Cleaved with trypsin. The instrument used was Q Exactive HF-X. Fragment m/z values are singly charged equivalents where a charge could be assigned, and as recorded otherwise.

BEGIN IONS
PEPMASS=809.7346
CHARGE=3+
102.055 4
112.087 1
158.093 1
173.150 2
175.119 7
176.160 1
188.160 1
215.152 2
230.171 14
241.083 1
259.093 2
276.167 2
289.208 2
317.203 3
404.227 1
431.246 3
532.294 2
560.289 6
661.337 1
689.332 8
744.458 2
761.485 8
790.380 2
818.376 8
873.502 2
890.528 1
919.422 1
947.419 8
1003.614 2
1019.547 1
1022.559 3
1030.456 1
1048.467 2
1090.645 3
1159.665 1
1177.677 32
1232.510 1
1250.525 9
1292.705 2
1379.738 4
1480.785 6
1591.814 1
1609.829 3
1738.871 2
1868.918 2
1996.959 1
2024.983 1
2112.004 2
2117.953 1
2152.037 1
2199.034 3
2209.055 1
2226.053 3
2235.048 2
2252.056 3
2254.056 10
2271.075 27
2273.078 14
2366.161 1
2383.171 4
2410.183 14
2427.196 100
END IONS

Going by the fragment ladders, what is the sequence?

The precursor at m/z 809.7346, charge 3+, has a neutral mass of 2426.182 Da.

y series (read from the C-terminus; start 19.018, water plus a proton):
y1 175.119: +156.101 = R
y2 276.167: +101.048 = T
y3 404.227: +128.060 = Q
y4 761.485: +357.258 = K(+229.16)
y5 890.528: +129.043 = E
y6 1003.614: +113.086 = L/I
y7 1090.645: +87.031 = S
y8 1177.677: +87.032 = S
y9 1292.705: +115.028 = D
y10 1379.738: +87.033 = S
y11 1480.785: +101.047 = T
y12 1609.829: +129.044 = E
y13 1738.871: +129.042 = E
y15 1996.959: +258.088 = maybe E + E
What remains between the final y ion and the whole peptide (MH+)? 430.23 = a gap consistent with N + S, after taking off the terminal +229.16

The b ions, taken from the N-terminus, build up from a proton (1.007):
b1 317.203: +316.196 = S with the terminal +229.16
b2 431.246: +114.043 = N
b3 560.289: +129.043 = E
b4 689.332: +129.043 = E
b5 818.376: +129.044 = E
b6 947.419: +129.043 = E
b7 1048.467: +101.048 = T
b9 1250.525: +202.058 = a gap consistent with A + M, or D + S
b ion 2152.037: +901.512 = residues not identified by this step
Step from the last b ion to MH+ less water: 257.14 = a gap consistent with R + T

[+229.1629]-SNEEEETSDSSLEK[+229.1629]QTR matches; calculated mass 2426.181 Da. The mass differences alone cannot distinguish L from I.

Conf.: 0.99
Assigned peaks:
y1	175.119
y2	276.167
y3	404.227
y4	761.485
y5	890.528
y6	1003.614
y7	1090.645
y8	1177.677
y9	1292.705
y10	1379.738
y11	1480.785
y12	1609.829
y13	1738.871
y15	1996.959
b1	317.203
b2	431.246
b3	560.289
b4	689.332
b5	818.376
b6	947.419
b7	1048.467
b9	1250.525
b15	2152.037
y1-NH3	158.093
y4-NH3	744.458
y5-NH3	873.502
y8-H2O	1159.665
y12-H2O	1591.814
b7-H2O	1030.456
b9-H2O	1232.510
a1	289.208
a3	532.294
a4	661.337
a5	790.380
a6	919.422
p	2427.196
imm(E)	102.055
imm(R-NH3)	112.087
whole tag	230.171